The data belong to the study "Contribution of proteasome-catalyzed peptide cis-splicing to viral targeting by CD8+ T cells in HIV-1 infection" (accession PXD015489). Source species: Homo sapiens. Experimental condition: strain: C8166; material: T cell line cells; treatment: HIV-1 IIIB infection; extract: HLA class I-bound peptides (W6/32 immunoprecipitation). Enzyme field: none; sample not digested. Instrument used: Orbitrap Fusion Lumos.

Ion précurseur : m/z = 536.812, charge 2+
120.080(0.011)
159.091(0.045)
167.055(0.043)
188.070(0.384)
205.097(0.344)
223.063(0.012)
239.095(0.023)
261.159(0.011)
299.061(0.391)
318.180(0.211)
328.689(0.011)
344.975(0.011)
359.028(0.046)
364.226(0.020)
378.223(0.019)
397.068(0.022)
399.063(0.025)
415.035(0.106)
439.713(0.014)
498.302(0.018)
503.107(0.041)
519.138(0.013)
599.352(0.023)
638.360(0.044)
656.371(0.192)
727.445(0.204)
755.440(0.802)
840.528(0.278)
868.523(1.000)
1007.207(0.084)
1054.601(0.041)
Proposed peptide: RELVTGVLW [near certain]
Modifications: none; Monoisotopic mass: 1071.6077 Da; Intensity explained: 71%; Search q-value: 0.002; Order taken from the database: R1-V4
What each peak is:
| m/z | ion |
|---|---|
| 159.09 | Imm-W |
| 205.10 | y1 |
| 318.18 | y2 |
| 328.69 | b6 2+ |
| 378.22 | b7 2+ |
| 498.30 | b4 |
| 599.35 | b5 |
| 638.36 | b6-H2O |
| 656.37 | b6 |
| 727.45 | a7 |
| 755.44 | b7 |
| 840.53 | a8 |
| 868.52 | b8 |